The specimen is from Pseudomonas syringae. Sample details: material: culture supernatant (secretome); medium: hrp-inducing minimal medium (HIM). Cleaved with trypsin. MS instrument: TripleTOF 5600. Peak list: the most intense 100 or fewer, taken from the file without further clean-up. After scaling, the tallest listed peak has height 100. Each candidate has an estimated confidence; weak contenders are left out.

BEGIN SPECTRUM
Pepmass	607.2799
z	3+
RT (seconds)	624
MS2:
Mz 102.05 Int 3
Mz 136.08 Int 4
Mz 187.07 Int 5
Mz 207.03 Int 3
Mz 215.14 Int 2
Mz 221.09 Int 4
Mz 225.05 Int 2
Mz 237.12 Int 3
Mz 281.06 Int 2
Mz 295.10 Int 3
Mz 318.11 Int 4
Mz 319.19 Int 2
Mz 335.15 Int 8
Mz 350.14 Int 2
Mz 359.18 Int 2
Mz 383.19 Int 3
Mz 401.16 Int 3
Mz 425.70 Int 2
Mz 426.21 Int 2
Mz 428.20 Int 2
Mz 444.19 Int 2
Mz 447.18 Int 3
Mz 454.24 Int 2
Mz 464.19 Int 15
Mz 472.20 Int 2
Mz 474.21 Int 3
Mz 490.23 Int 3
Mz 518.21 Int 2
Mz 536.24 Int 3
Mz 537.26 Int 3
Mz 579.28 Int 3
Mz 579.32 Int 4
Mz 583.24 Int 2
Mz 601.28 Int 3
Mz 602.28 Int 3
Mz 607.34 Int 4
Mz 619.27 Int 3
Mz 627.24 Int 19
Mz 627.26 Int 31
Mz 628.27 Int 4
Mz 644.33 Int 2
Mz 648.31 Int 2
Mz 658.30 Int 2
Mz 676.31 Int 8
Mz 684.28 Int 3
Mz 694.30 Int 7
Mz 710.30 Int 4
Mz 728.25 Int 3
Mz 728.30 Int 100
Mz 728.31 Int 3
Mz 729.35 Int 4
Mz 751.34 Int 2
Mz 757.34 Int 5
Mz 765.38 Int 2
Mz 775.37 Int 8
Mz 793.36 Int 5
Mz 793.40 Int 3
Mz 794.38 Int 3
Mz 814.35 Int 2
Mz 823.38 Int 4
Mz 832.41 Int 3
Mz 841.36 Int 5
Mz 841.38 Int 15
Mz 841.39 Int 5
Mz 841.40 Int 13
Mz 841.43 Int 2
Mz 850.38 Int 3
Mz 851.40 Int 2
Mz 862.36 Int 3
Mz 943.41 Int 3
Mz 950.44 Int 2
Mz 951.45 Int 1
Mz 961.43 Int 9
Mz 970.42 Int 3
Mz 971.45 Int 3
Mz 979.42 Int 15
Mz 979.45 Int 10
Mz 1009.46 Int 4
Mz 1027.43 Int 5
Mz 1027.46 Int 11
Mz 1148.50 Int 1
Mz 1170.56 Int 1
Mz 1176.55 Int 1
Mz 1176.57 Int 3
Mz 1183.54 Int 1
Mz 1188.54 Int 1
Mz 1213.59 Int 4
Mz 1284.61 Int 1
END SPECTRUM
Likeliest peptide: VSM[+15.9949]TTTGVGEITYEC[+57.0215]R
Confidence in the match: 0.99
Calculated monoisotopic mass: 1818.8128 Da
Share of listed intensity explained: 53%
Backbone bonds with an ion: 10 of 15
Measured neutral mass: 1818.818 Da
Order not shown by the fragments: V1-T5, C15-R16
What each peak is: 102.05 = immonium E; 136.08 = immonium Y; 187.07 = internal GE; 335.15 = y2; 464.19 = y3; 536.24 = b5; 601.28 = prec-H2O+++; 619.27 = b6-H2O; 627.26 = y4; 676.31 = b7-H2O; 694.30 = b7; 710.30 = y5-H2O; 728.30 = y5; 775.37 = b8-H2O; 823.38 = y6-H2O; 841.39 = y6; 951.45 = a10; 961.43 = b10-H2O; 970.42 = y7; 979.45 = b10; 1009.46 = y8-H2O; 1027.46 = y8; 1183.54 = y10; 1284.61 = y11